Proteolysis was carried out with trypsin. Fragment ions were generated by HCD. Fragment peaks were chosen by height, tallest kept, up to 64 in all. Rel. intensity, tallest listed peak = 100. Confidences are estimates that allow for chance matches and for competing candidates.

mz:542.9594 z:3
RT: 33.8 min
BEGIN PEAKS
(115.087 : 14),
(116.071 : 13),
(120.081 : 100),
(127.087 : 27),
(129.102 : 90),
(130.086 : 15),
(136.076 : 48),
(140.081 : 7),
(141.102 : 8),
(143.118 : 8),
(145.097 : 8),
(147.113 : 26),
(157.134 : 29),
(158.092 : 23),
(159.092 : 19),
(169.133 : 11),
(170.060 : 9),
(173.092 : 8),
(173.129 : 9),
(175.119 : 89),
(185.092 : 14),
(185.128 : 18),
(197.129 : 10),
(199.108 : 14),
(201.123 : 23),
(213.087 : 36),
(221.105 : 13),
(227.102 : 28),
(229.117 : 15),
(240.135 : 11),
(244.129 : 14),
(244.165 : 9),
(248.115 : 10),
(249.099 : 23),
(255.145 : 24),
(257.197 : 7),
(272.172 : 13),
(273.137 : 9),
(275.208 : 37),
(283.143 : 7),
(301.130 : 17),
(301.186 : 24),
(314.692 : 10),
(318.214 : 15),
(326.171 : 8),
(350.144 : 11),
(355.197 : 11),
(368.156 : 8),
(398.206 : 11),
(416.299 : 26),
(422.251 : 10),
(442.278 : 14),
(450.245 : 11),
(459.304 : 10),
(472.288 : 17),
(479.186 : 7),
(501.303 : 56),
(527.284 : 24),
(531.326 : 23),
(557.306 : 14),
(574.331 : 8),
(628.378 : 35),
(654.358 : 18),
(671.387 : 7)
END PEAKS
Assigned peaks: y1 +R = 175.119; y3 +IK[+43.0058] = 459.304; y4 +D = 574.331; y5 +P = 671.387; b2 +AL = 185.128; b4 +QH = 450.245; y1-NH3 = 158.092; y3-NH3 = 442.278; y4-NH3 = 557.306; y5-NH3 = 654.358; a2 = 157.134; a4 = 422.251; LPD internal = 326.171; immonium Y = 136.076
ID: ALQHYTELPDIK[+43.0058]R
Confidence: 0.55
Observed mass: 1625.856 Da